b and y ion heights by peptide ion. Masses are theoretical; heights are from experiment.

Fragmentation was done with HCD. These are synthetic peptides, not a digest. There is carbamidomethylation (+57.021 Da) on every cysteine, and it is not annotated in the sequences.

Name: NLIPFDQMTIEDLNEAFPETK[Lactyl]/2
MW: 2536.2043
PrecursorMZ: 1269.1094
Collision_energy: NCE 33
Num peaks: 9
228.1343 999 b2
341.2183 571 b3
546.2770 335 y4
693.3454 63 y5
1007.4680 76 y8
1364.6216 297 y11
1477.7057 154 y12
1578.7534 140 y13
1709.7938 72 y14

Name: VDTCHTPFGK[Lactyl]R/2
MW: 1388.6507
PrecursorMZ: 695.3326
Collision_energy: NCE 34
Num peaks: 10
175.1190 279 y1
215.1026 101 b2
316.1503 55 b3
375.2350 25 y2
432.2565 56 y3
457.7458 46 y7++
579.3250 48 y4
676.3777 999 y5
777.4254 443 y6
914.4843 285 y7

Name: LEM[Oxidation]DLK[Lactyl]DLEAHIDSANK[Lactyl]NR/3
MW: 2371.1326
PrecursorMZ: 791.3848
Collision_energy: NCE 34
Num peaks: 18
175.1190 987 y1
243.1339 635 b2
390.1693 85 b3
505.1963 191 b4
563.7836 359 y9++
599.3022 121 y10++
720.3655 279 y12++
761.3900 590 y6
777.8790 572 y13++
876.4170 999 y7
877.9370 767 y14++
934.4791 161 y15++
989.5010 701 y8
991.9926 349 y16++
1126.5599 614 y9
1197.5970 307 y10
1326.6396 348 y11
1554.7507 153 y13

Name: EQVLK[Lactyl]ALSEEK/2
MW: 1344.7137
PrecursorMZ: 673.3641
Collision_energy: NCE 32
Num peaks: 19
147.1128 356 y1
258.1085 740 b2
276.1554 318 y2
303.1607 25 y5++
357.1768 459 b3
405.1980 112 y3
438.7373 40 y7++
470.2609 118 b4
471.2687 8 b8++
492.2300 516 y4
495.2793 145 y8++
544.8135 69 y9++
605.3141 308 y5
670.3770 35 b5
676.3512 999 y6
741.4141 32 b6
876.4673 849 y7
989.5513 689 y8
1088.6198 342 y9

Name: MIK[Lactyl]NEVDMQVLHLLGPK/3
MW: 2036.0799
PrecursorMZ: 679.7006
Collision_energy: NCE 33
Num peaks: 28
147.1128 331 y1
244.1656 279 y2
245.1318 382 b2
301.1870 591 y3
332.7107 96 y6++
389.2527 99 y7++
414.2711 528 y4
445.2479 383 b3
502.8162 128 y9++
527.3552 412 y5
559.2908 83 b4
568.3364 84 y10++
625.8499 170 y11++
664.4141 712 y6
675.3841 128 y12++
688.3334 218 b5
739.9054 188 y13++
777.4981 999 y7
796.9269 438 y14++
876.5665 699 y8
896.9849 395 y15++
902.4288 195 b7
1004.6251 346 y9
1135.6656 402 y10
1250.6925 809 y11
1349.7610 269 y12
1478.8036 183 y13
1592.8464 113 y14

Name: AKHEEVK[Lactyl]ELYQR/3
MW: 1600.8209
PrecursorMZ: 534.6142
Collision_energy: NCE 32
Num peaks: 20
175.1190 999 y1
200.1394 89 b2
233.6241 70 y3++
290.1661 100 y4++
303.1775 252 y2
337.1983 189 b3
447.7376 106 b7++
466.2408 559 y3
512.2589 176 b8++
568.8010 9 y8++
579.3250 363 y4
595.2834 165 b5
633.3223 51 y9++
694.3519 154 b6
708.3675 410 y5
714.3619 24 b11++
894.4680 30 b7
908.4836 113 y6
1023.5106 113 b8
1136.5946 49 y8

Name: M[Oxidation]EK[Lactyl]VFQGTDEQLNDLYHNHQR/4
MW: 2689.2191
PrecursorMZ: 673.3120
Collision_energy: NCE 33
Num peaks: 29
175.1190 914 y1
277.0853 60 b2
303.1775 195 y2
346.1728 105 y5++
426.2020 120 b6++
427.7044 170 y6++
440.2365 183 y3
454.7128 74 b7++
477.2014 978 b3
484.2465 274 y7++
541.7599 154 y8++
554.2794 424 y4
576.2698 999 b4
598.7814 402 y9++
655.3234 656 y10++
691.3383 652 y5
719.3527 268 y11++
723.3382 226 b5
783.8740 361 y12++
841.3875 539 y13++
851.3968 77 b6
854.4016 553 y6
891.9113 98 y14++
908.4182 115 b7
920.4221 571 y15++
967.4857 180 y7
1082.5126 130 y8
1196.5555 353 y9
1309.6396 121 y10

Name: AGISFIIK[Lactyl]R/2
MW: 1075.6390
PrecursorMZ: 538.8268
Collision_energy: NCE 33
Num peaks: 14
129.0659 28 b2
175.1190 169 y1
242.1499 77 b3
301.2052 11 y4++
329.1819 56 b4
374.7394 8 y5++
375.2350 116 y2
476.2504 29 b5
488.3191 349 y3
601.4032 470 y4
748.4716 449 y5
835.5036 999 y6
948.5877 27 y7
1005.6091 38 y8

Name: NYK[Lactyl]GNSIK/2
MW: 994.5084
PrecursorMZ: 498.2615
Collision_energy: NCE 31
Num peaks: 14
147.1128 293 y1
260.1969 62 y2
278.1135 106 b2
347.2289 122 y3
359.7083 73 y6++
368.6667 3 b6++
425.2087 7 b7++
441.2400 259 y7++
461.2718 38 y4
478.2296 185 b3
518.2933 855 y5
718.4094 999 y6
736.3260 20 b6
881.4727 109 y7

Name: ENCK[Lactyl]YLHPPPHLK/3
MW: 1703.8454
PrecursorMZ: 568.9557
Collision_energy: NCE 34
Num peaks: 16
147.1128 136 y1
244.0928 65 b2
260.1969 121 y2
296.1843 31 y5++
344.7107 217 y6++
397.2558 39 y3
413.2401 163 y7++
469.7822 14 y8++
494.3085 151 y4
551.3138 120 y9++
591.3613 310 y5
651.3719 78 y10++
688.4141 999 y6
825.4730 57 y7
938.5571 31 y8
1101.6204 27 y9